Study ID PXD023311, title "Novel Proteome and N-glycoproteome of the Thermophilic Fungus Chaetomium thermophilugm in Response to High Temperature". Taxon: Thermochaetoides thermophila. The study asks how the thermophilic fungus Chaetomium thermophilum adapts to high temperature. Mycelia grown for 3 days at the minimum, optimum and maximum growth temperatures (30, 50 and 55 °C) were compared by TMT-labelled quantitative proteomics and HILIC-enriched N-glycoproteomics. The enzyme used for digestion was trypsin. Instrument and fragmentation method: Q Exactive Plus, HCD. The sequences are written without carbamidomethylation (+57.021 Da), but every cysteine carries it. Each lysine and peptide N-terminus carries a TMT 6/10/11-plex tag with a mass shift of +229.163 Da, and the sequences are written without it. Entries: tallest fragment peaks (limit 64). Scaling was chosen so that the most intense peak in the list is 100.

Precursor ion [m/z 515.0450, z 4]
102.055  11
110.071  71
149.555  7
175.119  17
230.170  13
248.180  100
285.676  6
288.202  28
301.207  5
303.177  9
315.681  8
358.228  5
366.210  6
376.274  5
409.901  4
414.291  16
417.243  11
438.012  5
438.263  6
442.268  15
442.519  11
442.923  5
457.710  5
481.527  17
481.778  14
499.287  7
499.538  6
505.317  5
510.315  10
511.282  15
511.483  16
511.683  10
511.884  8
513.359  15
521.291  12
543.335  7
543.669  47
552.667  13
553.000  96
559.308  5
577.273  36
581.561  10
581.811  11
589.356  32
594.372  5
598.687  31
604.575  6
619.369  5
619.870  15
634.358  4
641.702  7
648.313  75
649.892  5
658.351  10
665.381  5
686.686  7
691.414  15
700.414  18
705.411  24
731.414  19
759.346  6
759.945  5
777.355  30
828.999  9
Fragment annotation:
102.055,immonium E
110.071,immonium H
230.170,whole tag
358.228,b1
366.210,y4++
376.274,y1
409.901,b6+++
442.923,b7+++
505.317,y2
521.291,b2
594.372,y6++
634.358,y3
658.351,b3
691.414,y8-H2O++
700.414,y8++
731.414,y4
Call: QYHPDKVPEEK (confidence 0.99)
Chemical formula: C85[13C]12H152N19[15N]3O26
Cleavages seen: 9 of 10
Source protein: Uncharacterized protein (CTHT_0026990, G0S6V3)
Protein's organism: Chaetomium thermophilum
Observed mass: 2056.151 Da